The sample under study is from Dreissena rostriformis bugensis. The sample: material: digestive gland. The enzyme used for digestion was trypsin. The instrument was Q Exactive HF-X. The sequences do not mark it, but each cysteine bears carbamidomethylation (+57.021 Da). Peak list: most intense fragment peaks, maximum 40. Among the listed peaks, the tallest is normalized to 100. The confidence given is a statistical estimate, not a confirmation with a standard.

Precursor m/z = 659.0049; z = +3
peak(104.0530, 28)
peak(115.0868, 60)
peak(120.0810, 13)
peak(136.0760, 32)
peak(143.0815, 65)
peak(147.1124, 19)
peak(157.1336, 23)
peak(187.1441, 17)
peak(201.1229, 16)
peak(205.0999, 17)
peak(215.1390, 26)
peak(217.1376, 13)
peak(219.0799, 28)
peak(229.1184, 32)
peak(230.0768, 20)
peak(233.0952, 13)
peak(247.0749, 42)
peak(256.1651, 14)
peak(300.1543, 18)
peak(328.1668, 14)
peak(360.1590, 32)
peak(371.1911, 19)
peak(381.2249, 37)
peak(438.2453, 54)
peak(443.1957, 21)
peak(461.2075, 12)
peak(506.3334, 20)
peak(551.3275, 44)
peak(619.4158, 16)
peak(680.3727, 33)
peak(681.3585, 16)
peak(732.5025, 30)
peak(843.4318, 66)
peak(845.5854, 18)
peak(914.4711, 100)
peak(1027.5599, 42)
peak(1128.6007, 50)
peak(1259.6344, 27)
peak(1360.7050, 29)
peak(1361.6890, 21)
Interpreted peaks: 147.1124 (y1+) | 381.2249 (y3+) | 438.2453 (y4+) | 551.3275 (y5+) | 680.3727 (y6+) | 843.4318 (y7+) | 914.4711 (y8+) | 1027.5599 (y9+) | 1128.6007 (y10+) | 1259.6344 (y11+) | 1360.7050 (y12+) | 143.0815 (b2+) | 256.1651 (b3+) | 371.1911 (b4+) | 115.0868 (a2+) | 187.1441 (internal LT-CO) | 201.1229 (internal LD-CO) | 205.0999 (internal TM-CO) | 215.1390 (internal LT) | 219.0799 (internal DM-CO) | 229.1184 (internal LD) | 233.0952 (internal TM) | 247.0749 (internal DM) | 300.1543 (internal ALD) | 360.1590 (internal LDM) | 461.2075 (internal DMLT) | 104.0530 (imm(M)) | 136.0760 (imm(Y))
Possible peptides:
1. AALDMLTMTLAYELGPHK, 99%
Modifications: none
Error: -1.3 ppm
Bond coverage: 14 of 17